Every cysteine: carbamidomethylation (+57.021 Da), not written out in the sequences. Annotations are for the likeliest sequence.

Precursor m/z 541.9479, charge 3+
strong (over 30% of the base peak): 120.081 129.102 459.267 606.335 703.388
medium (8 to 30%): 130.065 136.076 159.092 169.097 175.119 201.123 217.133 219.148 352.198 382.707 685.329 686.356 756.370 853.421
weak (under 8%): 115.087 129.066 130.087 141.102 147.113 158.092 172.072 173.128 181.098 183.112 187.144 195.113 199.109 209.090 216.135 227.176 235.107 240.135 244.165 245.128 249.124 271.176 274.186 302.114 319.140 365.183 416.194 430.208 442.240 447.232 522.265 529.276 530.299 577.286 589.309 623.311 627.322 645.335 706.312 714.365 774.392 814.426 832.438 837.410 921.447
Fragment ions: 175.119 = y1 +R, 459.267 = y4 +GNI, 606.335 = y5 +F, 703.388 = y6 +P, 352.198 = y6++, 832.438 = y7 +E, 216.135 = b2 +SK, 645.335 = b5 +KWD, 921.447 = b7 +FE, 158.092 = y1-NH3, 271.176 = y2-NH3, 442.240 = y4-NH3, 589.309 = y5-NH3, 686.356 = y6-NH3, 814.426 = y7-H2O, 199.109 = b2-NH3, 627.322 = b5-H2O, 774.392 = b6-H2O, 172.072 = internal-GN, 217.133 = internal-PF-CO, 245.128 = internal-PF, 302.114 = internal-WD, 319.140 = internal-FGN, 416.194 = internal-PFGN, 430.208 = internal-KWD, 529.276 = internal-PFGNI, 120.081 = F immonium, 159.092 = W immonium
Best candidate: SKKWDFEPFGNIR
Est. probability: 98%
Theoretical neutral mass: 1622.8205 Da; Mass error: +0.8 ppm; Protein's organism: Dreissena polymorpha; Measured neutral mass: 1622.822 Da; Order taken from the database: S1-K2, K3-D5, G10-I12

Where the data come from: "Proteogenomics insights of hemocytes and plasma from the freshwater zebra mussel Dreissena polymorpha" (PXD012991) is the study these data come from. This one is from Dreissena polymorpha. The sample was digested using trypsin. Note that the instrument was Q Exactive.